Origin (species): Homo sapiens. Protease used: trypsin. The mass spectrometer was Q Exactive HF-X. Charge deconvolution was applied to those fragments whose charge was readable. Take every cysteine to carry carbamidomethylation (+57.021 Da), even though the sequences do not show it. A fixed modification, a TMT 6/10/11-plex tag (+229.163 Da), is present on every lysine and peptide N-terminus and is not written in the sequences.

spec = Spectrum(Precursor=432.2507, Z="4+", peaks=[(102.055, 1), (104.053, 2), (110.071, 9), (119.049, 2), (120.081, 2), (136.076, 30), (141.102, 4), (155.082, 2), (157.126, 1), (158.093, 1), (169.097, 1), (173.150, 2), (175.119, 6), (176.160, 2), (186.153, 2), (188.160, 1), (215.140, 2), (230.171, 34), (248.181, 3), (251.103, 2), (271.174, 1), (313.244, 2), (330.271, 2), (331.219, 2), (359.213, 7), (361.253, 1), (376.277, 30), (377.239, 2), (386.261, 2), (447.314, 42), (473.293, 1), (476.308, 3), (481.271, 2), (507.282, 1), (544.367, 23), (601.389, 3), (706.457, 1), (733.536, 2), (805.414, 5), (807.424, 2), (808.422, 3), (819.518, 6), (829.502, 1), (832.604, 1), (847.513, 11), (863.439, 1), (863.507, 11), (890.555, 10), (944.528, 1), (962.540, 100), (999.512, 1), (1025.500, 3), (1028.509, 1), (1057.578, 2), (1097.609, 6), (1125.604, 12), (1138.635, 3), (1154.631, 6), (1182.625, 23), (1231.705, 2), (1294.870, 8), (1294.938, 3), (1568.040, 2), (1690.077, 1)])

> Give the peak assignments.
imm E at 102.055; imm M at 104.053; imm Y at 136.076; PA-CO internal at 141.102; GP internal at 155.082; PA internal at 169.097; whole tag at 230.171; a1 at 331.219; b1 at 359.213; y1 at 376.277; y2 at 447.314; KD internal at 473.293; y3 at 544.367; y4 at 601.389; a3 at 819.518; b3-H2O at 829.502; b3 at 847.513; b4-H2O at 944.528; b4 at 962.540; a5 at 1097.609; b5 at 1125.604; a6 at 1154.631; b6 at 1182.625

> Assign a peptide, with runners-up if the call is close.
{"EMKDYGPAK": 0.99}

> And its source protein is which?
High mobility group protein B3 (HMGB3, O15347), residues 74 to 82.

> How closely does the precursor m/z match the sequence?
Calculated m/z: 432.2508; error: -0.2 ppm.